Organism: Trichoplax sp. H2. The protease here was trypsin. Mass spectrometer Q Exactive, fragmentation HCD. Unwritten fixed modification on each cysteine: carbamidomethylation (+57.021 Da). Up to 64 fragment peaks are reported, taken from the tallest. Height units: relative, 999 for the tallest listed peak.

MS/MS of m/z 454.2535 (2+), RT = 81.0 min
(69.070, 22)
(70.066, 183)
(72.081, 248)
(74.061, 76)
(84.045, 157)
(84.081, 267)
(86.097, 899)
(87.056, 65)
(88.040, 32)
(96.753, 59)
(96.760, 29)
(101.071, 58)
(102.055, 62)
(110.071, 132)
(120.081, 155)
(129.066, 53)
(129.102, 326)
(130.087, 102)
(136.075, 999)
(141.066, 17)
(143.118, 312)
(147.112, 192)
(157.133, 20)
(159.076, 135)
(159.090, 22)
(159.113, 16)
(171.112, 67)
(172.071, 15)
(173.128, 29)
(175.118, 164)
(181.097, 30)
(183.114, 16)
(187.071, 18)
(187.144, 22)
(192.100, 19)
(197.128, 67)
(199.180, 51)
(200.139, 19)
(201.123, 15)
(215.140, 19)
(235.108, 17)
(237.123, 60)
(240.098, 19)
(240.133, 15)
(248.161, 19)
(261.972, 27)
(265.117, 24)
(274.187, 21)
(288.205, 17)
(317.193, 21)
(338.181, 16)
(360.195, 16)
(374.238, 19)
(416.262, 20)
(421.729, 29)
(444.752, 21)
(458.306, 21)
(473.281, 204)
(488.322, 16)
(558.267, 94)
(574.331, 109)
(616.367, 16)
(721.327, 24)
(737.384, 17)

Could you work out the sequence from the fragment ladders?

A neutral mass of 906.492 Da follows from the precursor at m/z 454.2535 with charge 2+.

Take water plus a proton (19.018) as the start and read the y series from the C-terminus:
y1 175.118: +156.100 = R
y3 317.193: +142.075 = tentatively A + A
y4 416.262: +99.069 = V
y5 473.281: +57.019 = G
y6 574.331: +101.050 = T
y7 737.384: +163.053 = Y
The whole peptide (MH+) lies 170.12 above the last y ion, matching a gap that fits A + V, or G + L/I (order open)

These steps get as far as (170.12 Da)YTGV(142.075 Da)R, leaving the gaps open.

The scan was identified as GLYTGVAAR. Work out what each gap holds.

170.12 = GL (calculated 170.106)
142.075 = AA (calculated 142.074)
Calculated mass 906.492 Da; observed 906.492 Da.

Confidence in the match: very strong
Explained peaks: 72.081 imm V, 74.061 imm T, 86.097 imm L/I, 136.075 imm Y, 141.066 TG-H2O internal, 143.118 a2, 159.076 TG internal, 171.112 b2, 175.118 y1, 237.123 YT-CO internal, 265.117 YT internal, 317.193 y3, 360.195 y7-H2O++, 416.262 y4, 473.281 y5, 574.331 y6, 737.384 y7